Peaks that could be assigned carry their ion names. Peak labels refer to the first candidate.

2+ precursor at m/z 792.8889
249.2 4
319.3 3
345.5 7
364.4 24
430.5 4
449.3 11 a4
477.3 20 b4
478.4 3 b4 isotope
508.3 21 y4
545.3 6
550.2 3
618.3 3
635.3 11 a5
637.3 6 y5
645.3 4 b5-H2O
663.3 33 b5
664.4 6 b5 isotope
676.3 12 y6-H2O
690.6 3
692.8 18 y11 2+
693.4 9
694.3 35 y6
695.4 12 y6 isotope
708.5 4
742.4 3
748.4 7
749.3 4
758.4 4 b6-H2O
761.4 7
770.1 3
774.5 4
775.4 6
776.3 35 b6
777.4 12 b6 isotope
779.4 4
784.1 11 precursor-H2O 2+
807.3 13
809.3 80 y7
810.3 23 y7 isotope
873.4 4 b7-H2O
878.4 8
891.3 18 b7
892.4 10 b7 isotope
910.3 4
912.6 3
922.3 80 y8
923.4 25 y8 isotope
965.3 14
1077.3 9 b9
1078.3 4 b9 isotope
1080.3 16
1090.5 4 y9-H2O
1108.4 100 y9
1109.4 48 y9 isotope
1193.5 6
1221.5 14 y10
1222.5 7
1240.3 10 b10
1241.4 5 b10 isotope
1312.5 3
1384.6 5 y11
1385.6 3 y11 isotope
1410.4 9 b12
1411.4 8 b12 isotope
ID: AEYIWIDGEYGIR
Confidence: 0.99
Lower-ranked matches: none close
Precursor mass error: +0.8 ppm; Intensity explained: 80%; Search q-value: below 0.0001; Source protein: Glutamine synthetase (BEMITA_LOCUS6717, A0A7S5HG41); Protein positions: 35-47; Species: Bemisia tabaci; Residues the ladder does not order: A1-E2, G11-I12

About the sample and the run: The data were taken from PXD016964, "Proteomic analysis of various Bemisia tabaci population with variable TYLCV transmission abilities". Sampled organism(s): Bemisia tabaci. The peptides come from proteins digested with trypsin. MS/MS acquired on LTQ Orbitrap Velos. MS2 resolution: low (0.5 m/z tolerance).